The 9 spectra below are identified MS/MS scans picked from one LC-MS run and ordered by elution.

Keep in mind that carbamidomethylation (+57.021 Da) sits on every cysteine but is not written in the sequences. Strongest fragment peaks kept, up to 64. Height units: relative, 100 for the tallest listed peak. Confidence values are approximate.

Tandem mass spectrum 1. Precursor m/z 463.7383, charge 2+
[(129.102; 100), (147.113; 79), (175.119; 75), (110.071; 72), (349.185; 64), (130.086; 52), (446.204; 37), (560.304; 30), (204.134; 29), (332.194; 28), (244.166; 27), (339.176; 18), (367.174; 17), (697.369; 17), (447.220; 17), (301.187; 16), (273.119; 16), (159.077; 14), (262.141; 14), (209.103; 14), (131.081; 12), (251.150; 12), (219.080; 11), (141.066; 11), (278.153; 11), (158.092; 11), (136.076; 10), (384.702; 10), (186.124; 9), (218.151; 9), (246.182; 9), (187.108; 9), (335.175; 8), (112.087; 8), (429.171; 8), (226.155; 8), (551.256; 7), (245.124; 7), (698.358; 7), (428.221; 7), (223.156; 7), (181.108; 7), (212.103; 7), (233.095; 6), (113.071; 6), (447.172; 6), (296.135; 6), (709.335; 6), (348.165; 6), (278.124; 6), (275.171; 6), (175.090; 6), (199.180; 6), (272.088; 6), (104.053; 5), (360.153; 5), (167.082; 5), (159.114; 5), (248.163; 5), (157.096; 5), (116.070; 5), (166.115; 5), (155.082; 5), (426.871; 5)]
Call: ASAHLDGGAK, probability 99%
Mods: none
Fragment assignments: 147.11 y(1), 218.15 y(2), 275.17 y(3), 332.19 y(4), 447.22 y(5), 560.30 y(6), 697.37 y(7), 349.19 y(7)²⁺, 384.70 y(8)²⁺, 428.22 y(9)²⁺, 159.08 b(2), 367.17 b(4), 709.34 b(8), 129.10 y(1)-H2O, 130.09 y(1)-NH3, 141.07 b(2)-H2O, 212.10 b(3)-H2O, 131.08 a(2), 339.18 a(4), 181.11 int(AH-CO), 209.10 int(AH), 223.16 int(HL-CO), 251.15 int(HL), 278.12 int(SAH-H2O), 296.14 int(SAH), 110.07 immonium H

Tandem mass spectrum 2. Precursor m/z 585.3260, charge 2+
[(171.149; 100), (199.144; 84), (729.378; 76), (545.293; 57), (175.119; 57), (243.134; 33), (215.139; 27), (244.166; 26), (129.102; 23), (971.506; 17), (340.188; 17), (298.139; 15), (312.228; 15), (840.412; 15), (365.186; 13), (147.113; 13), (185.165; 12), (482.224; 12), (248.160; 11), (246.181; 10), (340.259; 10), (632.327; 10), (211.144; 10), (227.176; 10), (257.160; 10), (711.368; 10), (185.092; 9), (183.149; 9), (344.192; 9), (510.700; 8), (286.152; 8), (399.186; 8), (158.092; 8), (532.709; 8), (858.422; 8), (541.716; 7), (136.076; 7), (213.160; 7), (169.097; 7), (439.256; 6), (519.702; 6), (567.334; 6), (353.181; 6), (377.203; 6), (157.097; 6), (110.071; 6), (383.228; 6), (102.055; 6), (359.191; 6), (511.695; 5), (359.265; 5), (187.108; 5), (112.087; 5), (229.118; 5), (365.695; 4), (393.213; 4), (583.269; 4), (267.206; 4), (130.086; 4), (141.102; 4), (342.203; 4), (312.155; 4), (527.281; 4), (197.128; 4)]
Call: VVIEPSPAETK, probability 99%
Mods: none
Fragment assignments: 147.11 y(1), 248.16 y(2), 377.20 y(3), 545.29 y(5), 632.33 y(6), 729.38 y(7), 858.42 y(8), 971.51 y(9), 199.14 b(2), 312.23 b(3), 129.10 y(1)-H2O, 130.09 y(1)-NH3, 359.19 y(3)-H2O, 527.28 y(5)-H2O, 711.37 y(7)-H2O, 840.41 y(8)-H2O, 171.15 a(2), 141.10 int(PA-CO), 157.10 int(PS-CO), 169.10 int(PA), 185.09 int(PS), 185.17 int(VI-CO), 213.16 int(VI), 215.14 int(IE-CO), 243.13 int(IE), 298.14 int(PAE), 340.19 int(IEP), 342.20 int(VIE), 353.18 int(PSPA), 399.19 int(PAET), 439.26 int(VIEP), 482.22 int(PSPAE), 583.27 int(PSPAET), 102.06 immonium E

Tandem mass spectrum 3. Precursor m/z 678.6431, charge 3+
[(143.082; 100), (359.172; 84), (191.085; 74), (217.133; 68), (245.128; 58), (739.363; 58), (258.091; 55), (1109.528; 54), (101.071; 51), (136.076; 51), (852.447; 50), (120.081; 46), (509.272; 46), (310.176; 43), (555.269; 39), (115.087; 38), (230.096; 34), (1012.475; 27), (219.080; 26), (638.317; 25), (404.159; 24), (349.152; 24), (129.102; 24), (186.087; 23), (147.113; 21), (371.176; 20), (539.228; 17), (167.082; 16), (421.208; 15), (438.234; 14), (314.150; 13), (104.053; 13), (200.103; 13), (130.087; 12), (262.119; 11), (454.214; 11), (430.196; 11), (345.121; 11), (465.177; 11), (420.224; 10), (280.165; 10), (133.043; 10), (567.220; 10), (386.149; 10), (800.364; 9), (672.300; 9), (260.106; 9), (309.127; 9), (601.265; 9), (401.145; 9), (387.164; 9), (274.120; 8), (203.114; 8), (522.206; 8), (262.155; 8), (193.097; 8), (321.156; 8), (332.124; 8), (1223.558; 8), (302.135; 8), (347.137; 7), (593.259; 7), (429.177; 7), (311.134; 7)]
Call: SMQGYPFNPCLTEAQYK, probability 99%
Mods: only the fixed ones
Fragment assignments: 147.11 y(1), 310.18 y(2), 438.23 y(3), 509.27 y(4), 638.32 y(5), 739.36 y(6), 852.45 y(7), 1012.48 y(8), 1109.53 y(9), 555.27 y(9)²⁺, 1223.56 y(10), 219.08 b(2), 347.14 b(3), 404.16 b(4), 567.22 b(5), 129.10 y(1)-H2O, 130.09 y(1)-NH3, 420.22 y(3)-H2O, 421.21 y(3)-NH3, 386.15 b(4)-H2O, 191.09 a(2), 539.23 a(5), 186.09 int(QG), 200.10 int(AQ), 217.13 int(PF-CO), 230.10 int(PC-CO), 245.13 int(PF), 258.09 int(PC), 260.11 int(MQ), 262.12 int(FN), 274.12 int(CL), 302.14 int(TEA), 349.15 int(QGY), 359.17 int(PFN), 371.18 int(PCL), 430.20 int(TEAQ), 601.27 int(PCLTE), 672.30 int(PCLTEA), 101.07 immonium Q, 104.05 immonium M, 120.08 immonium F, 133.04 immonium C(cam), 136.08 immonium Y

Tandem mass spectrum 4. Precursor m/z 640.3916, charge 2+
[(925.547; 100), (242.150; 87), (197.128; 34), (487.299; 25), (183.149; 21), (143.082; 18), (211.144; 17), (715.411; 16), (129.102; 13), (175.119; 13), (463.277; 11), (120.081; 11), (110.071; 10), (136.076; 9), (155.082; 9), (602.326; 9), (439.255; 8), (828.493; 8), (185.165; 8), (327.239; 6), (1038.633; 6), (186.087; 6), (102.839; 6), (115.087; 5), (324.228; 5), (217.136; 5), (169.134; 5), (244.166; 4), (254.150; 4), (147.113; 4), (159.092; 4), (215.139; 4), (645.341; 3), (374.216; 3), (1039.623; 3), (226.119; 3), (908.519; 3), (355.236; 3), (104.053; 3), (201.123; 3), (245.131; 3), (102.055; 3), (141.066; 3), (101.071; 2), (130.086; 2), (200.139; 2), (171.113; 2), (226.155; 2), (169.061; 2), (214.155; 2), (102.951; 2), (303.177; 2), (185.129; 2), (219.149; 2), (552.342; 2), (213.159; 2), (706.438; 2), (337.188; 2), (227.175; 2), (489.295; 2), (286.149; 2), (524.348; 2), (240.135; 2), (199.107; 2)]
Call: GALLPLLDIAQR, probability 99%
Mods: none
Fragment assignments: 175.12 y(1), 303.18 y(2), 374.22 y(3), 487.30 y(4), 602.33 y(5), 715.41 y(6), 828.49 y(7), 925.55 y(8), 463.28 y(8)²⁺, 1038.63 y(9), 242.15 b(3), 355.24 b(4), 286.15 y(2)-NH3, 908.52 y(8)-NH3, 101.07 a(2), 214.16 a(3), 327.24 a(4), 183.15 int(LP-CO), 185.13 int(AL), 211.14 int(LP), 227.18 int(LL), 324.23 int(LLP), 439.26 int(PLLD), 552.34 int(PLLDI)

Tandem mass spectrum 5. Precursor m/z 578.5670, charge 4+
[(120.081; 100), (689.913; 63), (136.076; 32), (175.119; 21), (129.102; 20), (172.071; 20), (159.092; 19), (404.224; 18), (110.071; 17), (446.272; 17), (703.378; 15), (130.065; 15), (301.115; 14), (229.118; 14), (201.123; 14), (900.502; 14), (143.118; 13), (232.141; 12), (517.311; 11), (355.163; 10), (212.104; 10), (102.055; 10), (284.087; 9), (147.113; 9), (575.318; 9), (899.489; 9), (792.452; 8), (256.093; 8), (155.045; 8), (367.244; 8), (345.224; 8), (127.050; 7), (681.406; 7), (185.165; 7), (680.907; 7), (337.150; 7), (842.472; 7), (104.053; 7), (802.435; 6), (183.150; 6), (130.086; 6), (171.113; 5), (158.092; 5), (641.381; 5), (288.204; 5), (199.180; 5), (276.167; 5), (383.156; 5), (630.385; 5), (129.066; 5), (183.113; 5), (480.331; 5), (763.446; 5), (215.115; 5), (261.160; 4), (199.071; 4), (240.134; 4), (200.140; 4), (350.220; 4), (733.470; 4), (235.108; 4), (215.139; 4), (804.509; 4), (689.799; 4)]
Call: GNEVLDTGFPIRIPVGAETLGR, probability 99%
Mods: none
Fragment assignments: 175.12 y(1), 232.14 y(2), 345.22 y(3), 446.27 y(4), 575.32 y(5), 703.38 y(7), 802.44 y(8), 899.49 y(9), 641.38 y(12)²⁺, 689.91 y(13)²⁺, 763.45 y(14)²⁺, 842.47 y(16)²⁺, 172.07 b(2), 301.12 b(3), 158.09 y(1)-NH3, 215.12 y(2)-NH3, 680.91 y(13)-H2O²⁺, 681.41 y(13)-NH3²⁺, 155.05 b(2)-NH3, 284.09 b(3)-NH3, 383.16 b(4)-NH3, 129.07 int(GA), 143.12 int(LG-CO), 171.11 int(LG), 201.12 int(EV-CO), 215.14 int(TL), 229.12 int(EV), 367.24 int(PIR), 480.33 int(PIRI), 102.06 immonium E, 120.08 immonium F

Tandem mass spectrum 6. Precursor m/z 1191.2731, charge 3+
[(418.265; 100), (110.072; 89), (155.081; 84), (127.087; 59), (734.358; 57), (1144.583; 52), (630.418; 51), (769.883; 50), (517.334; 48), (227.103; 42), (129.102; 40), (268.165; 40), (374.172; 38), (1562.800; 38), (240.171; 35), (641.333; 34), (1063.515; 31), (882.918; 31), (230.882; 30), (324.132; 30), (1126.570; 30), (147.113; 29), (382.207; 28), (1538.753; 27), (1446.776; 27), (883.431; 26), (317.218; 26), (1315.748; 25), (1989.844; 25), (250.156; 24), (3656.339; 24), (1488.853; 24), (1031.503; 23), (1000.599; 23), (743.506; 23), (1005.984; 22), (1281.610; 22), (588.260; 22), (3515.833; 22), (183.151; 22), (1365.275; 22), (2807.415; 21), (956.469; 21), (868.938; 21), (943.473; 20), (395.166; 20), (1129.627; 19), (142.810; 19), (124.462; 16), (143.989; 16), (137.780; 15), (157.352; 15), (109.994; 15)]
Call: GPINTDKYAAIHADAPEFVDMSVEQEILVTGIK, probability 99%
Mods: none
Fragment assignments: 147.11 y(1), 317.22 y(3), 418.27 y(4), 517.33 y(5), 630.42 y(6), 743.51 y(7), 1000.60 y(9), 1129.63 y(10), 1315.75 y(12), 1446.78 y(13), 155.08 b(2), 268.17 b(3), 382.21 b(4), 1031.50 b(10), 1144.58 b(11), 641.33 b(12)²⁺, 734.36 b(14)²⁺, 1538.75 b(15), 769.88 b(15)²⁺, 882.92 b(17)²⁺, 956.47 b(18)²⁺, 1005.98 b(19)²⁺, 1063.52 b(20)²⁺, 129.10 y(1)-H2O, 250.16 b(3)-H2O, 1126.57 b(11)-H2O, 127.09 a(2), 240.17 a(3), 227.10 int(PE), 324.13 int(HAD), 374.17 int(PEF), 395.17 int(HADA), 110.07 immonium H

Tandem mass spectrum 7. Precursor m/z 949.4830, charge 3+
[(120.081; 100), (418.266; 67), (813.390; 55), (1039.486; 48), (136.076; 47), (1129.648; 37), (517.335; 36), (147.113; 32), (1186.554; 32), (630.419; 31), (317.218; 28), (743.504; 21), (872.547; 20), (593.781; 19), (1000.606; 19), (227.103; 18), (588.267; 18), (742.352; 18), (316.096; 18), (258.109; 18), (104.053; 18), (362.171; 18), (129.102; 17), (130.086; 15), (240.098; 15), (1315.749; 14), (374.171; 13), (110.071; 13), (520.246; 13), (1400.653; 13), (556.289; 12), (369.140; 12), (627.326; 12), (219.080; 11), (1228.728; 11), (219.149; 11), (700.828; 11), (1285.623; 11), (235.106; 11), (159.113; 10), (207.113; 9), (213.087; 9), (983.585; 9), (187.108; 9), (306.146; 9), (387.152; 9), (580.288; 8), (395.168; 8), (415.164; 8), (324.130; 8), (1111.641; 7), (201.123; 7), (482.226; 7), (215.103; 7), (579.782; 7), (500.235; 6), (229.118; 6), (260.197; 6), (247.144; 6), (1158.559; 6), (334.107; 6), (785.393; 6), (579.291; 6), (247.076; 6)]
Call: YAAIHADAPEFVDMSVEQEILVTGIK, probability 99%
Mods: none
Fragment assignments: 147.11 y(1), 260.20 y(2), 317.22 y(3), 159.11 y(3)²⁺, 418.27 y(4), 517.34 y(5), 630.42 y(6), 743.50 y(7), 872.55 y(8), 1000.61 y(9), 1129.65 y(10), 1315.75 y(12), 235.11 b(2), 306.15 b(3), 556.29 b(5), 627.33 b(6), 742.35 b(7), 813.39 b(8), 1039.49 b(10), 520.25 b(10)²⁺, 1186.55 b(11), 593.78 b(11)²⁺, 1285.62 b(12), 1400.65 b(13), 700.83 b(13)²⁺, 129.10 y(1)-H2O, 130.09 y(1)-NH3, 201.12 y(4)-NH3²⁺, 983.59 y(9)-NH3, 1111.64 y(10)-H2O, 207.11 a(2), 785.39 a(8), 1158.56 a(11), 187.11 int(SV), 215.10 int(VD), 219.08 int(MS), 219.15 int(FV-CO), 227.10 int(PE), 229.12 int(VE), 240.10 int(EQ-H2O), 247.08 int(DM), 247.14 int(FV), 258.11 int(EQ), 316.10 int(DMS-H2O), 324.13 int(HAD), 334.11 int(DMS), 362.17 int(FVD), 369.14 int(EQE-H2O), 374.17 int(PEF), 387.15 int(EQE), 395.17 int(HADA), 500.24 int(EQEI), 588.27 int(PEFVD), 104.05 immonium M, 110.07 immonium H, 120.08 immonium F, 136.08 immonium Y

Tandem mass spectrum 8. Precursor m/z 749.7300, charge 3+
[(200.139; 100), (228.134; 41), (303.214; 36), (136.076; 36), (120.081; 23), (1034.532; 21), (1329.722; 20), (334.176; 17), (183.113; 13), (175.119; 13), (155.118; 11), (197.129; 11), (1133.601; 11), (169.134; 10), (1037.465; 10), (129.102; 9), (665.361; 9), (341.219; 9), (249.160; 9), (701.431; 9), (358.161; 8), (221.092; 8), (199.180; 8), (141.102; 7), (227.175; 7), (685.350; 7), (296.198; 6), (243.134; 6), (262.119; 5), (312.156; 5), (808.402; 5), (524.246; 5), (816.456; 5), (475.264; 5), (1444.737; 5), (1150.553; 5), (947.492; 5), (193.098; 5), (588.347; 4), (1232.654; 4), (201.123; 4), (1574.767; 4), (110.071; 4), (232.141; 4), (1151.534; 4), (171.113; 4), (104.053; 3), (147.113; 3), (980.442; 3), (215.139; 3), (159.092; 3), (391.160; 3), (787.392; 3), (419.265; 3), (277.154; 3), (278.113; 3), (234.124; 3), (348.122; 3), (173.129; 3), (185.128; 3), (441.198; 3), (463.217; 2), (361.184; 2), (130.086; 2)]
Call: NILGYIEDPVVSMDLIGDKR, probability 99%
Mods: none
Fragment assignments: 175.12 y(1), 303.21 y(2), 475.26 y(4), 588.35 y(5), 701.43 y(6), 816.46 y(7), 947.49 y(8), 1034.53 y(9), 1133.60 y(10), 1329.72 y(12), 665.36 y(12)²⁺, 1444.74 y(13), 787.39 y(14)²⁺, 228.13 b(2), 341.22 b(3), 200.14 a(2), 169.13 int(PV-CO), 171.11 int(LG), 193.10 int(GY-CO), 197.13 int(PV), 199.18 int(IL-CO), 215.14 int(IE-CO), 221.09 int(GY), 227.18 int(IL), 243.13 int(IE), 249.16 int(YI-CO), 277.15 int(YI), 296.20 int(PVV), 312.16 int(DPV), 334.18 int(LGY), 358.16 int(IED), 441.20 int(EDPV), 463.22 int(GYIE), 104.05 immonium M, 136.08 immonium Y

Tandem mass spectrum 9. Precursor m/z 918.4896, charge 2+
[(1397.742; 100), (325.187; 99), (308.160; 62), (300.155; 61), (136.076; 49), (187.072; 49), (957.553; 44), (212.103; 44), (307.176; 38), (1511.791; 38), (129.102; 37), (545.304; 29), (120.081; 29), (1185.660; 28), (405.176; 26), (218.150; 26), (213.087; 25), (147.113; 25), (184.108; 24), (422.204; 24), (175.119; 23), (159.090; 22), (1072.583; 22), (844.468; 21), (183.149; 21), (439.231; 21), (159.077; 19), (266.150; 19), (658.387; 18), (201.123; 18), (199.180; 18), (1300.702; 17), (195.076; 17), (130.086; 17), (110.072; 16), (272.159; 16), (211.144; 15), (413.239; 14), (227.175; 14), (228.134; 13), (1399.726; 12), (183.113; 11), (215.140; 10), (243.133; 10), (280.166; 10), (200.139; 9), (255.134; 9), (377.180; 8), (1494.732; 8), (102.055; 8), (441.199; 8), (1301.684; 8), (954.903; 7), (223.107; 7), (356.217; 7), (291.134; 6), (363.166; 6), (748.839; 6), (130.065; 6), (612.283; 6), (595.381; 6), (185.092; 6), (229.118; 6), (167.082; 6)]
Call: NPINPDIDLWIGALER, probability 99%
Mods: none
Fragment assignments: 175.12 y(1), 545.30 y(5), 658.39 y(6), 844.47 y(7), 957.55 y(8), 1072.58 y(9), 1185.66 y(10), 1397.74 y(12), 1511.79 y(13), 212.10 b(2), 325.19 b(3), 439.23 b(4), 195.08 b(2)-NH3, 307.18 b(3)-H2O, 308.16 b(3)-NH3, 422.20 b(4)-NH3, 184.11 a(2), 183.15 int(PI-CO), 185.09 int(PD-CO), 200.14 int(IN-CO), 201.12 int(DI-CO), 211.14 int(PI), 213.09 int(PD), 215.14 int(LE-CO), 228.13 int(IN), 229.12 int(DI), 243.13 int(LE), 441.20 int(PDID), 102.06 immonium E, 159.09 immonium W

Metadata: enzyme=trypsin. For these measurements the instrument was Q Exactive Plus and fragmentation was done by HCD.